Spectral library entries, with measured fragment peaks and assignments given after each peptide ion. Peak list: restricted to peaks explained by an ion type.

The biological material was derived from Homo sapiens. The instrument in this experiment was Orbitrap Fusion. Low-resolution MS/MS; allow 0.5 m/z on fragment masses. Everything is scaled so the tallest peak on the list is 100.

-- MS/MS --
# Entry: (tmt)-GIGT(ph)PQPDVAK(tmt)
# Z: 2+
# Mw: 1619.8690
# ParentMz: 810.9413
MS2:
[540.26,100%] "b4-H3PO4+"
[983.47,96%] "y7+"
[801.96,31%] "parent-H2O++"
[546.33,29%] "y3+"
[977.43,10%] "b8-H3PO4+"
[984.40,10%] "y7+ 13C"
[863.35,9%] "b6+"
[1075.35,8%] "b8+"
[376.17,7%] "y1+"
[638.26,6%] "b4+"
[1123.56,5%] "y9-H3PO4+"
[447.27,5%] "y2+"
[457.25,4%] "b3+"
[541.11,4%] "b4-H3PO4+ 13C"
[400.25,4%] "b2+"
[637.26,3%] "b5-H3PO4+"
[1245.52,3%] "b10+"
Match probability: 0.99